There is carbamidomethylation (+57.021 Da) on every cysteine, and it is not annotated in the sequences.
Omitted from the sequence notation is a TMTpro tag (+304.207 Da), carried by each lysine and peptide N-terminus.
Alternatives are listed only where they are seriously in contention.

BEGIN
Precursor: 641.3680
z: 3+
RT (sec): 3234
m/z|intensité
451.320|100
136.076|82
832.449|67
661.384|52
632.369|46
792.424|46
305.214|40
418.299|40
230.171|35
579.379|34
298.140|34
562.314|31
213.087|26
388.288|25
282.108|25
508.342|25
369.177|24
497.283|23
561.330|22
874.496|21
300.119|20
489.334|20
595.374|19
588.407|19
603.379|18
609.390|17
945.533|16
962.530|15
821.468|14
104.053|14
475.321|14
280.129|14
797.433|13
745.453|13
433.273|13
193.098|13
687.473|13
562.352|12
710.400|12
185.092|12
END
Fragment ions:
PDS-18 internal	282.108
PDS internal	300.119
whole tag	305.214
b1	418.299
y1	451.320
b2	489.334
y2-17	562.352
y2	579.379
b3	603.379
b5	832.449
b6	945.533
Hits:
  LANNDLPDSVQK	99%
Mods: only the fixed ones; Mass error: +2.9 ppm; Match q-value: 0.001; Neutral mass: 1921.082 Da; Order not shown by the fragments: N4-D5, P7-V10
Probable co-eluting peptide: QEVMIGYSDSGK (3+, m/z 641.34): y2 508.342, b2 562.314, y3 595.374, b3 661.384, y4 710.400, b4 792.424, y5 797.433, b6 962.530

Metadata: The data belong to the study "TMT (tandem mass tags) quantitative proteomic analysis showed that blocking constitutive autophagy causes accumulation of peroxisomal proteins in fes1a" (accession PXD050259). Source species: Arabidopsis thaliana. Sample details: material: seedlings; medium: MS solid medium. Digest: trypsin. MS2 spectra: HCD, acquired on Q Exactive HF.